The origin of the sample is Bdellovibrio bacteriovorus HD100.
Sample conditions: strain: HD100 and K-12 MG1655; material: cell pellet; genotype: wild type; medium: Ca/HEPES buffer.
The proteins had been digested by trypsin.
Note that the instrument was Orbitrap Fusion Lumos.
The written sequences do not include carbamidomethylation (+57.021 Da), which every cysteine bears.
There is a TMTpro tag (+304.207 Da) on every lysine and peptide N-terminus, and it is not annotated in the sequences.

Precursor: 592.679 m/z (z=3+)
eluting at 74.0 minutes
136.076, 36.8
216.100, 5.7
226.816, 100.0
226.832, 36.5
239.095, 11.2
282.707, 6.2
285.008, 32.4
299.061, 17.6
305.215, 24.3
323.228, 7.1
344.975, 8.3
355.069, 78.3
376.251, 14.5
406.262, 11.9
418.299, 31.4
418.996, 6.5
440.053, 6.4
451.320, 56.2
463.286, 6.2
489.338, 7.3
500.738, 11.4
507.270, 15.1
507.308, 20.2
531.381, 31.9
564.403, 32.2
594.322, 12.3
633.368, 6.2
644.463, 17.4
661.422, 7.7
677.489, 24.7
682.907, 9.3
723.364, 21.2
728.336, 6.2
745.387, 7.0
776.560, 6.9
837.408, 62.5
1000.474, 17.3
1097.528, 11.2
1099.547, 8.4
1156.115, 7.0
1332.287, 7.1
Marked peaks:
Imm-Y: 136.076
y(2)^2: 282.707
whole tag: 305.215
b(1): 376.251
y(1): 451.320
y(2): 564.403
b(3): 594.322
y(3): 677.489
b(4): 723.364
y(4): 776.560
b(5): 837.408
b(6): 1000.474
b(7): 1099.547
Putative IDs:
1. AMSENYVLLK [0.98]
Mods: only the fixed ones
Formula: C68[13C]14H136N14[15N]4O22S
Calculated monoisotopic mass: 1775.0148 Da
Intensity explained: 38%
Bonds covered: 8 of 9
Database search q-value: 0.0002
From protein: Thiol:disulfide interchange protein (dsbD, Q6MIB0)
Protein positions: 586-595
Neutral mass: 1775.015 Da
Residues whose order the peaks leave open: M2-S3